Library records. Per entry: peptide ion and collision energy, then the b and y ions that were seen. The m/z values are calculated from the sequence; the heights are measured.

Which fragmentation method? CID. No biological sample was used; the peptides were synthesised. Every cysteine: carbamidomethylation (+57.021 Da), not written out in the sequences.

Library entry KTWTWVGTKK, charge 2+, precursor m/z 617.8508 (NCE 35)
230.150 60 b2
275.208 30 y2
376.255 20 y3
401.716 10 b6++
416.229 40 b3
433.277 160 y4
503.279 130 y8++
517.277 50 b4
532.345 140 y5
544.798 200 b9++
553.803 999 y9++
703.356 60 b5
718.425 200 y6
802.425 130 b6
819.472 280 y7
859.446 30 b7
960.494 140 b8
1005.552 430 y8
1088.589 380 b9
1106.599 609 y9

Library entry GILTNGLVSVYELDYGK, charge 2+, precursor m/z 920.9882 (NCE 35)
367.198 70 y3
385.245 20 b4
482.225 130 y4
499.287 20 b5
537.261 10 y9++
556.309 10 b6
595.309 80 y5
669.393 40 b7
724.351 150 y6
768.461 170 b8
779.393 100 y14++
835.935 160 y15++
855.493 40 b9
887.415 450 y7
954.562 50 b10
986.483 130 y8
1073.515 999 y9
1117.625 30 b11
1172.583 480 y10
1246.668 30 b12
1285.667 80 y11
1342.689 200 y12
1359.752 40 b13
1456.732 110 y13
1474.779 60 b14
1557.780 60 y14
1637.842 30 b15

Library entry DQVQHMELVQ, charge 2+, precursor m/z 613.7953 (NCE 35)
244.093 80 b2
246.145 100 y2
343.161 10 b3
359.229 50 y3
471.220 10 b4
488.271 10 y4
491.227 90 b8++
540.761 360 b9++
556.282 60 y9++
739.319 20 b6
756.371 20 y6
868.362 140 b7
884.429 30 y7
981.446 330 b8
983.498 100 y8
1080.514 999 b9

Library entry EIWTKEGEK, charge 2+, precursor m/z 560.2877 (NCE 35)
243.134 110 b2
276.155 20 y2
333.177 210 y3
346.185 20 y6++
422.714 10 b7++
429.213 70 b3
439.224 999 y7++
462.219 210 y4
487.235 90 b8++
495.766 330 y8++
530.261 90 b4
590.314 250 y5
658.356 30 b5
691.362 509 y6
787.398 100 b6
844.420 20 b7
877.441 729 y7
973.463 190 b8
990.525 40 y8

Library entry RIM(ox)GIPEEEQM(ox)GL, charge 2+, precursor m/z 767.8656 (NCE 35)
336.159 30 y3
417.228 20 b3
464.217 20 y4
474.249 10 b4
587.333 999 b5
593.260 20 y5
600.290 20 b10++
673.808 310 b11++
702.318 120 b12++
722.303 30 y6
813.429 70 b7
942.471 80 b8
948.398 669 y8
1071.514 80 b9
1118.503 30 y10
1199.573 90 b10
1265.539 10 y11

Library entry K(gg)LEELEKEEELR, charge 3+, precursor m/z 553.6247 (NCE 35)
175.119 50 y1
288.203 609 y2
338.169 20 y5++
356.229 160 b2
402.217 260 y6++
417.246 110 y3
428.724 20 b6++
466.738 80 y7++
485.272 100 b3
492.772 30 b7++
523.280 450 y8++
546.288 200 y4
557.293 20 b8++
587.801 240 y9++
614.314 130 b4
621.814 50 b9++
652.322 999 y10++
675.331 460 y5
686.336 490 b10++
708.864 280 y11++
727.398 100 b5
742.878 60 b11++
803.426 120 y6
856.441 240 b6
932.468 20 y7
984.536 30 b7

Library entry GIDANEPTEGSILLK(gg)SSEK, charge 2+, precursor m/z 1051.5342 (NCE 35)
357.177 10 b4
363.187 30 y3
450.219 170 y4
471.220 20 b5
600.262 90 b6
652.856 10 y11++
692.357 240 y5
751.907 120 y13++
798.363 30 b8
805.441 180 y6
816.428 40 y14++
826.928 10 b15++
873.449 50 y15++
908.968 250 y16++
913.960 20 b17++
918.525 200 y7
927.405 60 b9
966.481 150 y17++
978.481 10 b18++
984.427 30 b10
1023.023 40 y18++
1031.609 60 y8
1118.642 60 y9
1175.663 270 y10
1184.543 40 b12
1297.627 40 b13
1304.706 60 y11
1405.753 40 y12
1410.711 60 b14
1502.806 999 y13
1631.849 100 y14
1652.849 130 b15
1739.881 40 b16
1745.892 30 y15

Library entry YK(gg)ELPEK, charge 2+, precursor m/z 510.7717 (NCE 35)
147.113 30 y1
243.650 60 y4++
276.155 50 y2
373.208 999 y3
406.208 280 b2
429.240 160 y6++
486.292 380 y4
535.251 220 b3
615.335 969 y5
648.335 569 b4
745.388 40 b5
857.473 110 y6
874.430 220 b6

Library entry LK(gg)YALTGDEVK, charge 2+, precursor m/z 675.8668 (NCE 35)
246.181 30 y2
356.229 170 b2
375.224 30 y3
381.206 20 y7++
416.724 30 y8++
488.759 20 b8++
490.251 30 y4
519.293 190 b3
547.272 160 y5
553.280 20 b9++
590.330 90 b4
602.814 30 b10++
619.325 240 y10++
648.320 310 y6
703.414 110 b5
761.404 160 y7
804.461 110 b6
832.441 290 y8
861.483 10 b7
976.510 40 b8
995.504 999 y9
1105.552 80 b9
1204.621 60 b10